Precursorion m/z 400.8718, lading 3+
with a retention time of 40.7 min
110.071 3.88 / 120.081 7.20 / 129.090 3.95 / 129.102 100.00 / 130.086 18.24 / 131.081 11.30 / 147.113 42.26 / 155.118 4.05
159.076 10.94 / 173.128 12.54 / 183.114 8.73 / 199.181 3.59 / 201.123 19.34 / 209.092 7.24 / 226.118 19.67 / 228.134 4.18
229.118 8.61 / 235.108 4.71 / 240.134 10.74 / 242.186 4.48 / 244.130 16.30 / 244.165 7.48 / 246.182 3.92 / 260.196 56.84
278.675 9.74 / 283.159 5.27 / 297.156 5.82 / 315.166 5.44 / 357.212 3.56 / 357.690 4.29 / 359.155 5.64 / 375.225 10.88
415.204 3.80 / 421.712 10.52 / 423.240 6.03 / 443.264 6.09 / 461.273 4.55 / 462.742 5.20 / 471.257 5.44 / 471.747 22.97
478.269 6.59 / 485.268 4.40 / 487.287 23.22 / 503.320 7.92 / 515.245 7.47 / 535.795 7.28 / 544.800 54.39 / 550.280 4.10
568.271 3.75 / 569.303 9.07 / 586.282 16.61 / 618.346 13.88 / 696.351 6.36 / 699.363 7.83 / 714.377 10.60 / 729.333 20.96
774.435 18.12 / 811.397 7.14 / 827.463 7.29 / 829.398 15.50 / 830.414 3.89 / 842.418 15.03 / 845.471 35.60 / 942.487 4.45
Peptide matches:
1. TGSLLC[Carbamidomethyl]GHEVK [secure]
Calculated monoisotopic mass: 1199.5969 Da; Precursor error: -2.7 ppm; Share of listed intensity explained: 32%; Stretches of unproven order: S3-L4, G7-H8
Annotated peaks: 110.071 (imm. H), 129.102 (y1-H2O), 130.086 (y1-NH3), 131.081 (a2), 147.113 (y1), 159.076 (b2), 246.182 (y2), 357.212 (y3-H2O), 375.225 (y3), 421.712 (y7++), 550.280 (y10++), 569.303 (y5), 729.333 (y6), 842.418 (y7)

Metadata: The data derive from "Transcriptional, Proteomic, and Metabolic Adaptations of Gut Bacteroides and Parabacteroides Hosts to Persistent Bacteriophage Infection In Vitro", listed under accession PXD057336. The peptides result from digestion with trypsin. The measurements used Orbitrap Exploris 480 as the mass spectrometer and HCD for fragmentation.